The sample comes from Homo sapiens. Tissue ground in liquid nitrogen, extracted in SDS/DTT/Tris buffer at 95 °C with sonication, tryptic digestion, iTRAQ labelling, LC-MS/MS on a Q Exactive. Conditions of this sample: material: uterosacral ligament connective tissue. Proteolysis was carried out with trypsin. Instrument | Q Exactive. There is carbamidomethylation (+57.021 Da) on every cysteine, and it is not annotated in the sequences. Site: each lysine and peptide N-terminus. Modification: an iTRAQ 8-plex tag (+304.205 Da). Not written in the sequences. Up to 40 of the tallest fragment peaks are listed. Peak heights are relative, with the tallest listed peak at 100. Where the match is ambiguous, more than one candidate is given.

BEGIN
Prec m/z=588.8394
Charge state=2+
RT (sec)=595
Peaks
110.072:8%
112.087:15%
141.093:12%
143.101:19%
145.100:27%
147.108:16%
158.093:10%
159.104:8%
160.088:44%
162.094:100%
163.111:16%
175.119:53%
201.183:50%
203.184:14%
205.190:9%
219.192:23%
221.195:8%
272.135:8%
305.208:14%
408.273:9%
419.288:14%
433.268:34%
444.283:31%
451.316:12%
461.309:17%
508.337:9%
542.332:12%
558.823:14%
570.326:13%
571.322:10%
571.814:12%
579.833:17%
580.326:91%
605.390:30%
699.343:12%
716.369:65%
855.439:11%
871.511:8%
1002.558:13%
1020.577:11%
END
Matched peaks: 175.119 y1 +R, 716.369 y7, 461.309 b1 +R, 1002.558 b7, 158.093 y1-NH3, 272.135 y2-NH3, 699.343 y7-NH3, 579.833 precursor-H2O^2, 580.326 precursor-NH3^2, 112.087 imm(R-NH3)
Hits:
1) RPSGVSNR [good, 90%]
Formula: C41[13C]7H85N18[15N]O15
Mass error: -3.0 ppm
Explained intensity: 33%
Bond coverage: 2 of 7
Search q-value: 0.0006
Observed mass: 1175.664 Da